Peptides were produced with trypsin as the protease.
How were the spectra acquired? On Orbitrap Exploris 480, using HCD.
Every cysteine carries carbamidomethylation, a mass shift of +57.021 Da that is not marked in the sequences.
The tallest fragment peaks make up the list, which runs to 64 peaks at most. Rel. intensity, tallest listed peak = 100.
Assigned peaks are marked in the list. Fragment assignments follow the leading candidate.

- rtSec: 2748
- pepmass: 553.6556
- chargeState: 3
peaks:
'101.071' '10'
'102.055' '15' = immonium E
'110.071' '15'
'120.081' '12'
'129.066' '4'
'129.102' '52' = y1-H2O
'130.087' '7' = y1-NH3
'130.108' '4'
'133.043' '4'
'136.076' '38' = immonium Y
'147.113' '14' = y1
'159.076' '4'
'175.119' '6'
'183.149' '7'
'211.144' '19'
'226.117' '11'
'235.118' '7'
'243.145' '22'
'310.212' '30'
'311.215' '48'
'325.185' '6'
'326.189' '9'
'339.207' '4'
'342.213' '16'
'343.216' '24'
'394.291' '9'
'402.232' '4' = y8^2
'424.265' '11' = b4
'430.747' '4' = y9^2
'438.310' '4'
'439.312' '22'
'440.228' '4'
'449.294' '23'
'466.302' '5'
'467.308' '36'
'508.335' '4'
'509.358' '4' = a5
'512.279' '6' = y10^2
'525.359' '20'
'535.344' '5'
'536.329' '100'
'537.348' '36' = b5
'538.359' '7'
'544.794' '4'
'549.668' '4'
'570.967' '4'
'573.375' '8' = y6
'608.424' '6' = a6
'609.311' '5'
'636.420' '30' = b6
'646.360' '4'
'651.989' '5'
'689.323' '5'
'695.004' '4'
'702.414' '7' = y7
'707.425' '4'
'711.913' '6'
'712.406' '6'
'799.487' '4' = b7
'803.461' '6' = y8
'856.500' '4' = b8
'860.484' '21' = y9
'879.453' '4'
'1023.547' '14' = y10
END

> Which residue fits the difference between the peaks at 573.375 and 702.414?
The two peaks differ by 129.039; this matches glutamate (E), residue mass 129.043.

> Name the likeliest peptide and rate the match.
* RGPLIVYGTEGAKAVK | 0.99

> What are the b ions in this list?
b4, b5, b6, b7 and b8.

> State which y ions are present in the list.
y1, y6, y7, y8, y9 and y10.

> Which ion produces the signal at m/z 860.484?
The peak at m/z 860.484 belongs to y9, i.e. the last 9 residues (GTEGAKAVK), charge 1+.

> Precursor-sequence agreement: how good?
The error is -4.0 ppm, given a calculated m/z of 553.6578.